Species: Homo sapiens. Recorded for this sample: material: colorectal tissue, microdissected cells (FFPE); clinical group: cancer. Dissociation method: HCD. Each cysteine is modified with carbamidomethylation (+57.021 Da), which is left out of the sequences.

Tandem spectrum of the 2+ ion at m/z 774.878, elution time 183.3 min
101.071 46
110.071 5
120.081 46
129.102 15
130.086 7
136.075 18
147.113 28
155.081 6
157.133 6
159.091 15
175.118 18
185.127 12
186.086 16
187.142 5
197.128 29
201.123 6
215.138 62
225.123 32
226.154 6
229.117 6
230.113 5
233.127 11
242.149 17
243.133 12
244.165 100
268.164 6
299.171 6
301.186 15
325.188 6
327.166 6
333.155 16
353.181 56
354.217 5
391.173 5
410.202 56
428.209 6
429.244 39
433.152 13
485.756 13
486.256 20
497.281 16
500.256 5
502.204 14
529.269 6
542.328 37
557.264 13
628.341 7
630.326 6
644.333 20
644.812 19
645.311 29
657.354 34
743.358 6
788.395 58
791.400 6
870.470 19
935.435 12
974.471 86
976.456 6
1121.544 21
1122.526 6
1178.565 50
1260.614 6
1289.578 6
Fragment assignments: immonium Q 101.071; immonium F 120.081; y1-H2O 129.102; y1-NH3 130.086; y1 147.113; immonium W 159.091; internal QG 186.086; internal DI-CO 201.123; a2 215.138; b2-H2O 225.123; y2-H2O 226.154; internal DI 229.117; internal LQ 242.149; b2 243.133; y2 244.165; internal LQG 299.171; internal QGF 333.155; b3-H2O 353.181; internal GFW 391.173; b4-H2O 410.202; b4 428.209; y4 429.244; internal WMD 433.152; y5 542.328; b5-H2O 557.264; y11-H2O++ 644.812; y11-H2O++ isotope 645.311; y6 657.354; y7 788.395; y8 974.471; y9 1121.544; y10 1178.565
Possible identities: {"ELQGFWMDIGQPK": "high"}
PTMs: none | Formula: C71H105N17O20S | Protein: Mannose-1-phosphate guanylyltransferase catalytic subunit beta (GMPPB, Q9Y5P6) | Protein positions: 211-223 | Protein's organism: Homo sapiens